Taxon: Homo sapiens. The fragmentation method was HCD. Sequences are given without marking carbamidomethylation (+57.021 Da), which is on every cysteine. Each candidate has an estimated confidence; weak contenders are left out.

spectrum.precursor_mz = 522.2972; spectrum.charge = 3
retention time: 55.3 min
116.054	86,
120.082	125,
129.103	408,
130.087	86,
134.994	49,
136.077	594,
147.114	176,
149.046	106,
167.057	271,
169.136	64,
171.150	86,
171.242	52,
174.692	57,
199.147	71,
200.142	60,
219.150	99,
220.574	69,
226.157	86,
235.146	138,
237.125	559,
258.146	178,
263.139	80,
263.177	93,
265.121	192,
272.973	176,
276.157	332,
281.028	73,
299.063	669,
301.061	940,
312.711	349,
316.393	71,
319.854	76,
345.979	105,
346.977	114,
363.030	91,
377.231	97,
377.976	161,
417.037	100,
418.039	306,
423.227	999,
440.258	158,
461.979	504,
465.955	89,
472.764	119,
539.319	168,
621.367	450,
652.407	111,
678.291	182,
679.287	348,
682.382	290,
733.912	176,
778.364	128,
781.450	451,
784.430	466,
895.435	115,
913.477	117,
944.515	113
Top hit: VPKDVLEYVVFEK, confident, 99%
Mods: none; Molecular formula: C75H117N15O21; Theoretical neutral mass: 1563.8548 Da; Precursor error: +9.5 ppm; Share of listed intensity explained: 43%; Bond coverage: 8 of 12; Protein's organism: Homo sapiens; Precursor neutral mass: 1563.870 Da; Order not fixed by the main ion series: V1-D4
Ion assignments:
147.114: y1
276.157: y2
423.227: y3
621.367: y5
784.430: y6
913.477: y7
440.258: b4
539.319: b5
652.407: b6
781.450: b7
944.515: b8
472.764: b8++
129.103: y1-H2O
130.087: y1-NH3
258.146: y2-H2O
169.136: a2
682.382: int PKDVLE
120.082: imm F
136.077: imm Y